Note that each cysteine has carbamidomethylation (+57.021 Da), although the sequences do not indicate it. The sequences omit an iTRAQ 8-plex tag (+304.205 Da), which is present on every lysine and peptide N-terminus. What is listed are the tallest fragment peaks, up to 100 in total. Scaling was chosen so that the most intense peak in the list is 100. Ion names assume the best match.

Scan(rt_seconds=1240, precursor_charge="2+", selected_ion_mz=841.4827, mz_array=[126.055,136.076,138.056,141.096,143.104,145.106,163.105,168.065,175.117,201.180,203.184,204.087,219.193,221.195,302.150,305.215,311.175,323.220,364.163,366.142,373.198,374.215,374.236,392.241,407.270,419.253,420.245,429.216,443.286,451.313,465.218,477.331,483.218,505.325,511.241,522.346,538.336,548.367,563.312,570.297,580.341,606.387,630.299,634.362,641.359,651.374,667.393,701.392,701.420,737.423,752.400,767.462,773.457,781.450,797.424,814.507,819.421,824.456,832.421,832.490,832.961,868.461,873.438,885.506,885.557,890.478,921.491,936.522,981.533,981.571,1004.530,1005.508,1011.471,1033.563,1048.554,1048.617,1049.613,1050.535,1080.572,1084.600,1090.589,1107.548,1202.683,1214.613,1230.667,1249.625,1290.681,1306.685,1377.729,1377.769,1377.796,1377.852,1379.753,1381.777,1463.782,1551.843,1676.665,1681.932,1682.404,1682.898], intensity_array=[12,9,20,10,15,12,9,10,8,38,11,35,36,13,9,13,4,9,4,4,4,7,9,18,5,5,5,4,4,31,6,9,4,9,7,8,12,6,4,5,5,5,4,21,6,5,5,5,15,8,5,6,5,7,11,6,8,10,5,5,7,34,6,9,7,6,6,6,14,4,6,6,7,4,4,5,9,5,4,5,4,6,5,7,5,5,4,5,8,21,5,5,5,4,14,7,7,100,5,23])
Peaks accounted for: [(451.313, "y1 +K"), (538.336, "y2 +S"), (701.420, "y3 +Y"), (814.507, "y4 +I"), (1048.617, "y6 +YA"), (392.241, "b1 +S"), (505.325, "b2 +L"), (634.362, "b3 +E"), (797.424, "b4 +Y"), (868.461, "b5 +A"), (981.571, "b6 +I"), (477.331, "a2"), (606.387, "a3"), (832.490, "p-H2O²⁺"), (832.961, "p-NH3²⁺"), (136.076, "Imm-Y")]
Proposed sequence: SLEYAIYSK (0.99)
Calculated mass: 1680.9548 Da; Precursor error: -2.3 ppm; Protein match: SMC hinge domain-containing protein (Ahy_A07g031603, A0A445C4G7); Residues: 214-222; Measured neutral mass: 1680.951 Da; Order not shown by the fragments: none

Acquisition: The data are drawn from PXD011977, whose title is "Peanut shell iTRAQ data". The sample was obtained from Arachis hypogaea. The proteins underwent trypsin digestion. Analysis was carried out on TripleTOF 5600.